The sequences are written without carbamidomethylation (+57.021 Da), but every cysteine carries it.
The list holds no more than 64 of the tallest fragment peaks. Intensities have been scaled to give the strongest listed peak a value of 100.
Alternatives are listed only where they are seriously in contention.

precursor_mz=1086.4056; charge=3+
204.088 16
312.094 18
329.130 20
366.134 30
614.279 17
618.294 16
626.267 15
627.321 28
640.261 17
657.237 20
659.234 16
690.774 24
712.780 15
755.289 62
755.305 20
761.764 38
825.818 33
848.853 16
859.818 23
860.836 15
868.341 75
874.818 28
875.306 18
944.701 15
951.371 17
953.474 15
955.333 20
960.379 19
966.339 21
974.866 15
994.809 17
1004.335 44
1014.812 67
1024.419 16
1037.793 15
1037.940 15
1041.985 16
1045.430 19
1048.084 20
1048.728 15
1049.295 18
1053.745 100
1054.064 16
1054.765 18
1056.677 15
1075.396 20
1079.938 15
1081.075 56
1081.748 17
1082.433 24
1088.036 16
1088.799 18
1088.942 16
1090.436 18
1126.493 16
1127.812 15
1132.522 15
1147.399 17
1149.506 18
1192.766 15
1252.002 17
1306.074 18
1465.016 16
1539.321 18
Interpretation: CPAPGDTQHSEEAEPEPSQEAES(ph)GS(ph)WER - 85%
Modifications: phosphorylation on S23 and phosphorylation on S25
Molecular formula: C126H187N37O59P2S
Precursor mass error: -0.5 ppm
Intensity explained: 38%
Protein's organism: Homo sapiens
Observed mass: 3256.195 Da
Assignments: y4 657.237, y12^2+ 761.764, y14^2+ 874.818, y16^2+ 974.866, y19^2+ 1147.399, y25^2+ 1465.016, b3 329.130, b13^2+ 690.774, b14^2+ 755.305, b16^2+ 868.341, b18^2+ 960.379, b19^2+ 1024.419, b20^2+ 1088.942, y12-H3PO4^2+ 712.780, y14-H3PO4^2+ 825.818, y16-NH3^2+ 966.339, b16-NH3^2+ 859.818, b18-H2O^2+ 951.371, b20-H2O^2+ 1079.938, b24-H3PO4^2+ 1252.002, precursor-H3PO4^3+ 1053.745

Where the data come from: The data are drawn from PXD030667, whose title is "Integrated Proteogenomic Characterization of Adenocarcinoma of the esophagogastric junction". The material is from Homo sapiens. The protease here was trypsin. The peptides were measured on autoflex.